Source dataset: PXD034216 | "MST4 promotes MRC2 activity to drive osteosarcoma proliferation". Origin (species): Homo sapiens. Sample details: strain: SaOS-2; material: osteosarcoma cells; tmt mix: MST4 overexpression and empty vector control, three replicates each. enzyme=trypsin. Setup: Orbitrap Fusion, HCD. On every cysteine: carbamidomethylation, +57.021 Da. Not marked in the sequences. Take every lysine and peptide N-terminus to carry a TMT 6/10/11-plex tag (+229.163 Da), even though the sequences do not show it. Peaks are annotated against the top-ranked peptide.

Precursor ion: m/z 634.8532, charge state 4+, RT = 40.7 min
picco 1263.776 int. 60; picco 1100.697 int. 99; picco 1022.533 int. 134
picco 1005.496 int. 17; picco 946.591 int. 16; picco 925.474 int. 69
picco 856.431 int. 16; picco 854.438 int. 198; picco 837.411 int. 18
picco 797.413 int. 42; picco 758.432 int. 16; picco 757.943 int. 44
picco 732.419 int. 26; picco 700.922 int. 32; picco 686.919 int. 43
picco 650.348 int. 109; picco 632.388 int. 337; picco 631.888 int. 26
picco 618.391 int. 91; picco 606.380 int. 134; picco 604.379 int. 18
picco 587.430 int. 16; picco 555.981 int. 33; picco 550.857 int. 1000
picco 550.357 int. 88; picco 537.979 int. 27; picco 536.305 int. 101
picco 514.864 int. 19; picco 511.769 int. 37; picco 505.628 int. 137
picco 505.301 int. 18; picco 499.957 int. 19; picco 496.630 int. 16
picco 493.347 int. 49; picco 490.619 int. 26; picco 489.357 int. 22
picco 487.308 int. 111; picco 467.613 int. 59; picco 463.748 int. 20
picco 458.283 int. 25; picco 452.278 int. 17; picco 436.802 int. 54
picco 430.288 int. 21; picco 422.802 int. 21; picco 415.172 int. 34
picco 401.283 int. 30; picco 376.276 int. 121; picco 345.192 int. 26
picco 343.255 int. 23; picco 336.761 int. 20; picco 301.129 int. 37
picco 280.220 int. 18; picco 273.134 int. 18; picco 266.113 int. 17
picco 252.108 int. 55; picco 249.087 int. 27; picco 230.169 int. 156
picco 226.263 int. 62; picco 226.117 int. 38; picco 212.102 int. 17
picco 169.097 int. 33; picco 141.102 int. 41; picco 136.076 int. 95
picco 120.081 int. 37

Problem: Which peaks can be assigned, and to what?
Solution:
550.857: b6^2
632.388: b7^2
854.438: y5
230.169: cleaved tag
505.628: b9^3
1022.533: y7
376.276: y1
650.348: y3
536.305: y2
1100.697: b6
136.076: immonium Y
925.474: y6
1263.776: b7
467.613: b8^3
252.108: internal HN
436.802: b4^2
493.347: b5^2
757.943: b9^2
797.413: y4
141.102: internal PA-CO
226.117: internal PAG
511.769: y7^2
120.081: immonium F
301.129: internal YH
415.172: internal YHN
169.097: internal PA
700.922: b8^2
401.283: b3^2
537.979: b10^3
273.134: internal YH-CO
837.411: y5-NH3
212.102: internal NP
1005.496: y7-NH3
587.430: b1

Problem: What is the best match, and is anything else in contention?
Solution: KLTALDYHNPAGFNCK, 99%

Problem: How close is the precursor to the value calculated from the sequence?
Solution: The theoretical value, m/z 634.8542, yields a relative error of -1.6 ppm.

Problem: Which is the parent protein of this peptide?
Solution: RNA transcription, translation and transport factor protein (RTRAF, Q9Y224), residues 5 to 20.